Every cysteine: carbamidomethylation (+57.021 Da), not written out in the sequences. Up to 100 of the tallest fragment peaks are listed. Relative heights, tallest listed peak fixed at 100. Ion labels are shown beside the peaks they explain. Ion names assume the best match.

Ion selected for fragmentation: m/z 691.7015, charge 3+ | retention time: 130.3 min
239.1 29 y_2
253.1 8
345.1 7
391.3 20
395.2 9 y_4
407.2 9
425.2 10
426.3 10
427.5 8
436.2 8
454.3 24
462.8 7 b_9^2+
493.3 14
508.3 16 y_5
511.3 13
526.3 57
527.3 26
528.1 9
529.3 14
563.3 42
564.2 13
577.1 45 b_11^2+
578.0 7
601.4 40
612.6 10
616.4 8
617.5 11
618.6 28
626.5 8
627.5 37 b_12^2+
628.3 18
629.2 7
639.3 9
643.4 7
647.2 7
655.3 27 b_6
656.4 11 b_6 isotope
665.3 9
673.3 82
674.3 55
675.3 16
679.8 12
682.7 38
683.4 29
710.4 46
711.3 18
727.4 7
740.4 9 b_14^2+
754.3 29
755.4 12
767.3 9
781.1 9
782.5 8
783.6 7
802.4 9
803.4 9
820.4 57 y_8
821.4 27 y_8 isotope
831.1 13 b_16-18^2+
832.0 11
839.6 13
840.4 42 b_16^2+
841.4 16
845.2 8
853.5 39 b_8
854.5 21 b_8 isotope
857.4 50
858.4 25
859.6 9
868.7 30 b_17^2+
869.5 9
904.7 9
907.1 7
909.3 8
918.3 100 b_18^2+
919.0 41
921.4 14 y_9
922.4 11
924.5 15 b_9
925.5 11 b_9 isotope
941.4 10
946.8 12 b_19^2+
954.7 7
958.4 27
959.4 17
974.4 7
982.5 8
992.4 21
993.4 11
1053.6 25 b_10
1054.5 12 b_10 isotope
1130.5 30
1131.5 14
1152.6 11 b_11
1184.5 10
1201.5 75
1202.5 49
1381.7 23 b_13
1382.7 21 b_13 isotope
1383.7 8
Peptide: LQQADVVVAEVTQPSLGVGY (prob. 0.99)
Modified residues: none
Bonds covered: 13 of 19
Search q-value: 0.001
From protein: 5-hydroxymethyl-dUMP N-hydrolase (DNPH1, O43598)
Taxon: Homo sapiens
Observed mass: 2072.083 Da

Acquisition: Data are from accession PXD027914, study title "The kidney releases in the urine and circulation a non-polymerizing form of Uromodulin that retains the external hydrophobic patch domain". Sample from Homo sapiens. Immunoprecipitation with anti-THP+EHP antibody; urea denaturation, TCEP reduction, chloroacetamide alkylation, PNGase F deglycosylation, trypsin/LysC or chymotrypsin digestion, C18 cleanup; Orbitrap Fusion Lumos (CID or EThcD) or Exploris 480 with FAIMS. Sample conditions: method: Orbitrap Fusion Lumos, chymotrypsin digest, CID. Proteolytic enzyme: chymotrypsin. Precursor fragmentation: CID. Fragment m/z values are accurate only to about 0.5.